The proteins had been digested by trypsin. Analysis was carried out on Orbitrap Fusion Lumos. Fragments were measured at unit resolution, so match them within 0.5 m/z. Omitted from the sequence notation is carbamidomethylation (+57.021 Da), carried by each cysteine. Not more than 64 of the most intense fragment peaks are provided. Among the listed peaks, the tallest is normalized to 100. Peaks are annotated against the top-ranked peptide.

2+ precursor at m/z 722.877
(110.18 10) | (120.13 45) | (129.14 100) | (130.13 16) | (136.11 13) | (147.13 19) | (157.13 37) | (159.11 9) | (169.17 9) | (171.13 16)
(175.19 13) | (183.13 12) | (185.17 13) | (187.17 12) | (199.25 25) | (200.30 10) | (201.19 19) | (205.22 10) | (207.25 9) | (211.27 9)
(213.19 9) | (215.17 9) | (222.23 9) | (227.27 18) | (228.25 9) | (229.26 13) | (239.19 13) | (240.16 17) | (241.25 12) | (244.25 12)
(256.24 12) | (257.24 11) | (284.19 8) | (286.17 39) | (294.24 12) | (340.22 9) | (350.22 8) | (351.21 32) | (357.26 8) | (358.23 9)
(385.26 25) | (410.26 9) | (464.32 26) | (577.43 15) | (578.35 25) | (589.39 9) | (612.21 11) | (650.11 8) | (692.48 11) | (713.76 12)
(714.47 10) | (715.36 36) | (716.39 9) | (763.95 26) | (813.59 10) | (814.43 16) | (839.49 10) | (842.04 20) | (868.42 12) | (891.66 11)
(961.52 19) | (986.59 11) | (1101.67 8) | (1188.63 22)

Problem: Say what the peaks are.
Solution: 147.13: y1 +K | 294.24: y2 +F | 351.21: y3 +G | 464.32: y4 +I | 577.43: y5 +I | 692.48: y6 +D | 839.49: y7 +F | 986.59: y8 +F | 1101.67: y9 +D | 1188.63: y10 +S | 868.42: b7 | 129.14: y1-H2O | 239.19: b2-H2O | 240.16: b2-NH3 | 229.26: a2 | 578.35: a5 | 713.76: p-H2O²⁺ | 120.13: imm. F

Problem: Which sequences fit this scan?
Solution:
  KQSDFFDIIGFK - 99%

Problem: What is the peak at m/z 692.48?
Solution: Ion: y6. m/z: 692.48. Corresponds to the last 6 residues (DIIGFK), charge 1+.

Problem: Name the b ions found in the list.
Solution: b7.

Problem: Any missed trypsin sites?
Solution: Missed cleavages: 1; C-terminal to K1.

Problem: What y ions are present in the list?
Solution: y1, y2, y3, y4, y5, y6, y7, y8, y9 and y10.